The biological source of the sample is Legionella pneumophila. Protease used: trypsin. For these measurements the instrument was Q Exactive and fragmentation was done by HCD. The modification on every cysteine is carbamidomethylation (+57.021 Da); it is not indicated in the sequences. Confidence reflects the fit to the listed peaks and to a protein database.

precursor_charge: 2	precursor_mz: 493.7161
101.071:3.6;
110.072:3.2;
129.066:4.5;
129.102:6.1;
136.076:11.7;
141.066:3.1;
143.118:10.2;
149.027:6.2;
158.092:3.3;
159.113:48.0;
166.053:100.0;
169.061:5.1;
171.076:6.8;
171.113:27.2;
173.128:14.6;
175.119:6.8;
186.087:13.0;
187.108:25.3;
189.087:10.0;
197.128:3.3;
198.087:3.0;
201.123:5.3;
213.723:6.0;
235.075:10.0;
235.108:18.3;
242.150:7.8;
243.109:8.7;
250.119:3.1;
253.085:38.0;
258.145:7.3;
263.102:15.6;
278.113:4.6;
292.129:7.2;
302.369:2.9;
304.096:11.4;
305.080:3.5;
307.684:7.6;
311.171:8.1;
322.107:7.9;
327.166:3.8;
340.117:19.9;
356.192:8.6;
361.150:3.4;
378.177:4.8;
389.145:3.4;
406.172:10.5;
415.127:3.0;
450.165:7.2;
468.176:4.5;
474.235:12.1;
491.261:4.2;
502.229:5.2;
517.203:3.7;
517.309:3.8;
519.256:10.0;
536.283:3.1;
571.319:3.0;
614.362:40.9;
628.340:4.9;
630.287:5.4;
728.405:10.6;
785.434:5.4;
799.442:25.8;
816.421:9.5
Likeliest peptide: LGANYQSSM[Oxidation], 0.99
Elemental formula: C40H63N11O16S; Calculated mass: 985.4175 Da; Intensity explained: 44%; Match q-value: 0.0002; Peptide ends: one end was not made by the enzyme
Peak labels:
166.053  y1
253.085  y2
340.117  y3
468.176  y4
171.113  b2
242.150  b3
356.192  b4
519.256  b5
189.087  y2-CH4SO
235.075  y2-H2O
322.107  y3-H2O
450.165  y4-H2O
502.229  b5-NH3
630.287  b6-NH3
143.118  a2
491.261  a5
243.109  internal-GAN
406.172  internal-NYQ
101.071  immonium Q
136.076  immonium Y